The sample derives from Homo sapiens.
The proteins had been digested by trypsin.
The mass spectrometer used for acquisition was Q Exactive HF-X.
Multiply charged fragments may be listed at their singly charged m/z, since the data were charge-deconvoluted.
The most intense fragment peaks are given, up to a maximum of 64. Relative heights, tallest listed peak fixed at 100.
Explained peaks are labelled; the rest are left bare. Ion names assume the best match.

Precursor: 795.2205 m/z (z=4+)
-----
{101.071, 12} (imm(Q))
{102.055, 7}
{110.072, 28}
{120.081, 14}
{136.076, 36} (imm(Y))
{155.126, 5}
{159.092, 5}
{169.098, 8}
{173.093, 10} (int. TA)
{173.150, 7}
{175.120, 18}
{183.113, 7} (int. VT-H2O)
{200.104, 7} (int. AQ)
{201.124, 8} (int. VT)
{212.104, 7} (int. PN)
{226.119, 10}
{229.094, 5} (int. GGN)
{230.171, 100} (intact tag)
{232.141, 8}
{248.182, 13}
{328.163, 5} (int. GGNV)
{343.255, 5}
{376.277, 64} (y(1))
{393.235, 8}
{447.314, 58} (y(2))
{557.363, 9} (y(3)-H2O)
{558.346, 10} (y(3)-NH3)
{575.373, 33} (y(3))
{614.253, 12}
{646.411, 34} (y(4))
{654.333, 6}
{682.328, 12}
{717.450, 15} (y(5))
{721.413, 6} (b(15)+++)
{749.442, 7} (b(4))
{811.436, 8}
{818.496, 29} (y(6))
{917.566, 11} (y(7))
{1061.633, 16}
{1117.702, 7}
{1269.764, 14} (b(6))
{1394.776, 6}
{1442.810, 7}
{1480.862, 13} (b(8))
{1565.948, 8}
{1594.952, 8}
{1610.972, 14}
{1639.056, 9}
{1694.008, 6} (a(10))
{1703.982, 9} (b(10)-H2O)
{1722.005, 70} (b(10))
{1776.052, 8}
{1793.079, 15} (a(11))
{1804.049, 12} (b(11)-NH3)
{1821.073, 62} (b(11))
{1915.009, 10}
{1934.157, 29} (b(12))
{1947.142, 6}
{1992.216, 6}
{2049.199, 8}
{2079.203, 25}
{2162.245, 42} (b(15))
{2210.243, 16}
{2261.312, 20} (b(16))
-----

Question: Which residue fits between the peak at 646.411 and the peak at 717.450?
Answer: The gap is 71.039, which matches alanine (A), residue mass 71.037.

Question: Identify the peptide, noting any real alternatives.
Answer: YIK(tmt)DK(tmt)YPNLQVIGGNVVTAAQAK(tmt) (99%)

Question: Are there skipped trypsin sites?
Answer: Yes, 2; the enzyme did not cut after K3 and K5.

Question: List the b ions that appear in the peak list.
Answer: b4, b6, b8, b10, b11, b12, b15 and b16.

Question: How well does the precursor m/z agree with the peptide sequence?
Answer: Computed m/z 795.2205, giving 0.0 ppm error.